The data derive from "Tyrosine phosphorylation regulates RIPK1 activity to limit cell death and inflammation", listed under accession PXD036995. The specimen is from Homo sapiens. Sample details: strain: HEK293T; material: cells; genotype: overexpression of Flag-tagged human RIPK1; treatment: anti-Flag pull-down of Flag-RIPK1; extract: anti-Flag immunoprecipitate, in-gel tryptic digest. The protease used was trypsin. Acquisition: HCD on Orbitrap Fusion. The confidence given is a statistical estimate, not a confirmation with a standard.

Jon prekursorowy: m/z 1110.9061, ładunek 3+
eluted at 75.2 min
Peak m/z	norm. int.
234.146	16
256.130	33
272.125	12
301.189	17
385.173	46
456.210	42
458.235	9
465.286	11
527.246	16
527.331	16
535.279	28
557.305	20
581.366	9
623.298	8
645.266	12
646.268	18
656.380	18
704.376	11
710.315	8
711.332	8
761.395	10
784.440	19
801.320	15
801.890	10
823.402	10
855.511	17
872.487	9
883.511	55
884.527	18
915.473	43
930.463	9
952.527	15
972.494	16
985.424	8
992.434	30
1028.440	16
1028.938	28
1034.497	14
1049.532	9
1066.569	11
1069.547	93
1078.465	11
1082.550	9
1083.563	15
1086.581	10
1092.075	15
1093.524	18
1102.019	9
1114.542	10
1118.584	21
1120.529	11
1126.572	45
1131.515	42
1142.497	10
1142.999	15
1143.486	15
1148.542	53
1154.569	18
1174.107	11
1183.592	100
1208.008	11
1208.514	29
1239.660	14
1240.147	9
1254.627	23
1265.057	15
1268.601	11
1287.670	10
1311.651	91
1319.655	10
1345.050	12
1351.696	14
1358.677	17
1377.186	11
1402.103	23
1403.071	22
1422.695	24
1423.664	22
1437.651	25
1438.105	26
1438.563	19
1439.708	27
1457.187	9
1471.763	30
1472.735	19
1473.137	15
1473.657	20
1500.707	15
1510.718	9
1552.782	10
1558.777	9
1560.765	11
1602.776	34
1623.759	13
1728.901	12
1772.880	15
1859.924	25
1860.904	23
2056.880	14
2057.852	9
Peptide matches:
1) RKELEQVC(+47.98)NPIISGLYQGAGGPGPGGFGAQGPK | 90%
Calculated monoisotopic mass: 3329.6463 Da
Mass error: +15.1 ppm
Explained intensity: 49%
Bond coverage: 23 of 32
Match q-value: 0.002
From protein: Heat shock 70 kDa protein 1A (HSPA1A, P0DMV8)
Observed mass: 3329.696 Da
Order not shown by the fragments: R1-L4, G14-L15, P24-G25, G28-Q30, G31-K33
What each peak is:
y(3)	301.189
y(10)²⁺	458.235
b(4)	527.331
y(12)²⁺	535.279
y(6)	557.305
internal PIISGL	581.366
b(10)²⁺	623.298
b(5)	656.380
y(7)	704.376
y(8)	761.395
b(6)	784.440
y(18)²⁺	801.890
a(7)	855.511
b(7)	883.511
y(10)	915.473
y(21)²⁺	930.463
y(11)	972.494
b(8)	1034.497
y(12)	1069.547
y(24)-NH3²⁺	1083.563
y(24)²⁺	1092.075
y(13)	1126.572
b(9)-NH3	1131.515
b(9)	1148.542
y(14)	1183.592
y(15)	1254.627
y(16)	1311.651
b(11)	1358.677
y(17)-NH3	1422.695
y(17)	1439.708
b(12)	1471.763
y(18)	1602.776
b(15)	1728.901
y(20)	1772.880
y(21)	1859.924